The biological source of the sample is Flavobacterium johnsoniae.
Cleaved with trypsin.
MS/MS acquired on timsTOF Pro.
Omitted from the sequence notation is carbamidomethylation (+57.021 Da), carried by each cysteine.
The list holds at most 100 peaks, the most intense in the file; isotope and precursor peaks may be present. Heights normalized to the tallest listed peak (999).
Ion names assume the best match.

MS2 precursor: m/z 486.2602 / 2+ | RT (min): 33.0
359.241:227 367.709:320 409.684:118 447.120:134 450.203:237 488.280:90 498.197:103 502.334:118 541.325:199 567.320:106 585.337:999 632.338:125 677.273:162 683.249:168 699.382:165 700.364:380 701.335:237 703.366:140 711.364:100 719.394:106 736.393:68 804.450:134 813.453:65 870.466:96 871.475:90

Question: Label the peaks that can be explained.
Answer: 585.34 is y5 | 700.36 is y6 | 359.24 is y3 | 567.32 is y5-H2O | 870.47 is y8 | 488.28 is y4 | 871.48 is y8 iso1 | 813.45 is y7

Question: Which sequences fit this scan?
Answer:
  TGLDPEIAR (99%)

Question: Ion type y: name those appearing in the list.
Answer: y3, y4, y5, y6, y7 and y8.